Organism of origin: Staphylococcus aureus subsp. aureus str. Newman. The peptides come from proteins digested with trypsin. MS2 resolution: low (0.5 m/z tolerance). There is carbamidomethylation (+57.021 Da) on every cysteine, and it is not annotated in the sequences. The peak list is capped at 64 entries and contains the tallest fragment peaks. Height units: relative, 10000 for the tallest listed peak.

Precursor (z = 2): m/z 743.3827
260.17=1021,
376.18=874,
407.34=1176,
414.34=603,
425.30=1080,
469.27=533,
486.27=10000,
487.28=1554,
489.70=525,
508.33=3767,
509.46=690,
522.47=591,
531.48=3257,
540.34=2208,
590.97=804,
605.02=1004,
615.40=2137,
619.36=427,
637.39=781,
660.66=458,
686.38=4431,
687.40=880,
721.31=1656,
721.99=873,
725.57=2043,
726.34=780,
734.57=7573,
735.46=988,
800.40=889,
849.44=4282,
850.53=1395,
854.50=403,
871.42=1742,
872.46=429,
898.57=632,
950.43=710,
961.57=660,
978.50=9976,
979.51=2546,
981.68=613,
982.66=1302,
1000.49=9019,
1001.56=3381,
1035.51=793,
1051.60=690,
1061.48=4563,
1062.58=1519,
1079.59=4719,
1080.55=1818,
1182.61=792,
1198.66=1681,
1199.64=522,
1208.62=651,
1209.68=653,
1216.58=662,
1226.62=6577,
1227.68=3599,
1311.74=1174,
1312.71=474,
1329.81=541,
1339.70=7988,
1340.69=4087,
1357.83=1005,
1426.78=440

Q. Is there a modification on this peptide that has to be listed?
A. No, none to report.

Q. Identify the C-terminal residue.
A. Residue: lysine (K).

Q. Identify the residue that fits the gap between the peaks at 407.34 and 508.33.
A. The peaks are 100.99 apart, matching threonine (T) with residue mass 101.05.

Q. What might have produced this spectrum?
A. RITDEAYETFLK
Est. probability: 99%
Alternative assignments: none

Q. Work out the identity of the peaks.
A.
  260.17 y2
  407.34 y3
  425.30 b7++
  469.27 b4-NH3
  486.27 b4
  487.28 b4 13C
  508.33 y4
  509.46 y4 13C
  540.34 b9++
  615.40 b5
  619.36 y5-H2O
  637.39 y5
  686.38 b6
  687.40 b6 13C
  734.57 parent-H2O++
  800.40 y6
  849.44 b7
  850.53 b7 13C
  854.50 y7-NH3
  871.42 y7
  872.46 y7 13C
  950.43 a8
  961.57 b8-NH3
  978.50 b8
  979.51 b8 13C
  1000.49 y8
  1001.56 y8 13C
  1051.60 a9
  1061.48 b9-H2O
  1062.58 b9-H2O 13C
  1079.59 b9
  1080.55 b9 13C
  1198.66 y10-H2O or a10
  1208.62 b10-H2O
  1209.68 b10-NH3
  1216.58 y10
  1226.62 b10
  1227.68 b10 13C
  1311.74 y11-H2O or a11
  1329.81 y11
  1339.70 b11
  1340.69 b11 13C

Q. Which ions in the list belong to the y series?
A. y2, y3, y4, y5, y6, y7, y8, y10 and y11.

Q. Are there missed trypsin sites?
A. 1; cleavage was missed after R1.

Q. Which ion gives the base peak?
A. m/z 486.27, ion b4, the first 4 residues (RITD), charge 1+.